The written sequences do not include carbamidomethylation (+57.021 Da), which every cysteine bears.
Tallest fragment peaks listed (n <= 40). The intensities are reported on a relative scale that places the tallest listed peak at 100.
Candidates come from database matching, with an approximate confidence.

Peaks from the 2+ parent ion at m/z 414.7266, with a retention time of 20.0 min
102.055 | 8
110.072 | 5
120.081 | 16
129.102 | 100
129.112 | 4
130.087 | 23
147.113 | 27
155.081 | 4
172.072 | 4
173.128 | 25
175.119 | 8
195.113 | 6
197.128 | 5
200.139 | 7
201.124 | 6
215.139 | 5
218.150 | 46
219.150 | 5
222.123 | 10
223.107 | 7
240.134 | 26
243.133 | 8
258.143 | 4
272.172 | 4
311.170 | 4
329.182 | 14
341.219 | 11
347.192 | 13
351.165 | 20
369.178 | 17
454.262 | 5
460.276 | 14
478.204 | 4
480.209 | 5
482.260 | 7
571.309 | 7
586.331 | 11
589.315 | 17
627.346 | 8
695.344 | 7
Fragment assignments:
- y1 +K, 147.113
- y2 +A, 218.150
- y3 +E, 347.192
- y4 +L, 460.276
- y5 +E, 589.315
- b2 +(-17.03)-QK, 240.134
- b3 +E, 369.178
- b4 +L, 482.260
- y1-H2O, 129.102
- y1-NH3, 130.087
- y2-H2O, 200.139
- y2-NH3, 201.124
- y3-H2O, 329.182
- y5-H2O, 571.309
- b2-H2O, 222.123
- b2-NH3, 223.107
- b3-H2O, 351.165
- a4, 454.262
- EL-CO internal, 215.139
- EL internal, 243.133
- KE internal, 258.143
- immonium E, 102.055
Best candidate: (-17.03)-QKELEAK (99%)
Modified residues: cyclisation to pyroglutamate on the N-terminus; Error: -0.3 ppm; Bonds covered: 5 of 6; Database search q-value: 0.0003; Species: Homo sapiens; Neutral mass: 827.439 Da; Residues the ladder does not order: Q1-K2

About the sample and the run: This one is from Homo sapiens. Sample conditions: strain: HEK293; material: cultured cells; genotype: expressing wild-type SELENON (FLAG-tagged); treatment: sodium selenite; dose: 1 µM; extract: whole-cell lysate, gel-separated. The peptides come from proteins digested with trypsin. The spectra come from Q Exactive, and fragmentation was by HCD.